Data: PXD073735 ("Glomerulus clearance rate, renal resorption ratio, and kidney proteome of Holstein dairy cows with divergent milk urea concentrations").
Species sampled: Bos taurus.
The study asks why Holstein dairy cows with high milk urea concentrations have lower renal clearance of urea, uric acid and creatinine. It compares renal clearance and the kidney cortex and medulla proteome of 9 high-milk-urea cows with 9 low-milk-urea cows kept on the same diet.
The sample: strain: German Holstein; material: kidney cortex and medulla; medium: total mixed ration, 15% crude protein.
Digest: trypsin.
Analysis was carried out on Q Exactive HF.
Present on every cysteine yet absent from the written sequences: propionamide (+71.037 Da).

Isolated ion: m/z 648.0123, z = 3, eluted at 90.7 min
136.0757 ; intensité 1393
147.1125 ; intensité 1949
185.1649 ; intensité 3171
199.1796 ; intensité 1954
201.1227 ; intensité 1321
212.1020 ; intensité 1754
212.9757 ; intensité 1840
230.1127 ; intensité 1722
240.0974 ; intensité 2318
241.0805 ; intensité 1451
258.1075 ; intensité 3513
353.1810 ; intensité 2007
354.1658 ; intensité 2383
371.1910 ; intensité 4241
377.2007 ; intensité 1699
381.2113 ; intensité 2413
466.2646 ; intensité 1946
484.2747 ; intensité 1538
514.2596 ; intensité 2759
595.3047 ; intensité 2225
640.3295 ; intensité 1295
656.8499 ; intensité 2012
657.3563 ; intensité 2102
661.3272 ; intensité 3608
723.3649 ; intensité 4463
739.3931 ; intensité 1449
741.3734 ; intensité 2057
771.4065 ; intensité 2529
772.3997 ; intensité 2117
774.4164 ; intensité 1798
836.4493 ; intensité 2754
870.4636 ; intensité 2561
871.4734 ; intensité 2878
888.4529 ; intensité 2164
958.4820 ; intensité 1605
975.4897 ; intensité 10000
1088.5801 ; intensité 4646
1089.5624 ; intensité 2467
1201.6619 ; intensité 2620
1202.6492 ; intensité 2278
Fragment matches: y1 = 147.11, LS internal = 201.12, a2 = 230.11, b2-18 = 240.10, b2-17 = 241.08, b2 = 258.11, b3-18 = 353.18, b3-17 = 354.17, b3 = 371.19, y3 = 377.20, b4-18 = 466.26, b4 = 484.27, y4 = 514.26, b5-18 = 595.30, y11-17^2+ = 656.85, y5 = 661.33, b6-18 = 723.36, b6 = 741.37, y6 = 774.42, b7-18 = 836.45, y7 = 888.45, y8 = 975.49, y9 = 1088.58, y10 = 1201.66
Match: QEIIEQLLSNIFHTEK (0.99)
Calculated mass: 1941.0207 Da
Intensity explained: 67%
Backbone bonds with an ion: 12 of 15
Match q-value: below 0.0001
Protein: Protein phosphatase 6 regulatory subunit 3 (PPP6R3, A0A3Q1MMR9)
Position in protein: 245-260
Taxon: Bos taurus
Measured neutral mass: 1941.015 Da
Another precursor seems to contribute: VLDPNTVFALVNYISFK (3+, m/z 647.36): y3 = 381.21, b6 = 640.33, y5 = 657.36, b7 = 739.39, y7 = 870.46